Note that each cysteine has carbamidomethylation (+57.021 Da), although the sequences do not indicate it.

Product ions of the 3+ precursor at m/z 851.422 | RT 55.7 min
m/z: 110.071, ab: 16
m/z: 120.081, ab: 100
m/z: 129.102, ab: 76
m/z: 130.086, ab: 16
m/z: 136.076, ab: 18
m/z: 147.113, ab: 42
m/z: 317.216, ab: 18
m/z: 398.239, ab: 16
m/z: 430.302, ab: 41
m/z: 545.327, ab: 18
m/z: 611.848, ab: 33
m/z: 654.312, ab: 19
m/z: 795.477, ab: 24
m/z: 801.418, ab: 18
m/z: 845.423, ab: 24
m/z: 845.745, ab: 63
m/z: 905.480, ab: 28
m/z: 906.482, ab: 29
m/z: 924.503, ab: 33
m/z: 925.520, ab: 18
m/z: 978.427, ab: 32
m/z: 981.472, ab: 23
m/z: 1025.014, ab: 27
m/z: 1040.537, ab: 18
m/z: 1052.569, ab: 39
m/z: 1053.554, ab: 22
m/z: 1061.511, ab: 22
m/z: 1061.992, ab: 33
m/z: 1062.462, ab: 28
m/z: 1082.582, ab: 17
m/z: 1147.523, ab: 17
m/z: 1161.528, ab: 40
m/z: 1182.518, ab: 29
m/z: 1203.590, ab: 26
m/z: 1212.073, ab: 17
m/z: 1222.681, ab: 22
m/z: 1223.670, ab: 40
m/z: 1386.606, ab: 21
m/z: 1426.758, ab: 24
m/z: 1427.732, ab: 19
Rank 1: KNNFSDTGNFGFGIQEHIDLGIK selected as M+1 (prob. 0.80); alternatively KNNFSDTGNFGFGIQ[Deamidated]EHIDLGIK (prob. 0.05)
Fragment ions, assuming the first: {"110.071": "imm H", "120.081": "imm F", "129.102": "y1-H2O", "130.086": "y1-NH3", "147.113": "y1", "317.216": "y3", "398.239": "y7^2", "430.302": "y4", "545.327": "y5", "611.848": "y11^2", "795.477": "y7", "845.423": "precursor-NH3^3", "924.503": "y8", "978.427": "b9", "1052.569": "y9", "1182.518": "b11", "1203.590": "y22-NH3^2", "1212.073": "y22^2", "1222.681": "y11", "1386.606": "b13", "1426.758": "y13"}

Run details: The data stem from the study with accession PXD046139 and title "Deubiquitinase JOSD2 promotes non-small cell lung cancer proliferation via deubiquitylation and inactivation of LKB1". The biological source of the sample is Homo sapiens. Peptides were produced with trypsin as the protease. Run on Q Exactive Plus, fragmented with HCD.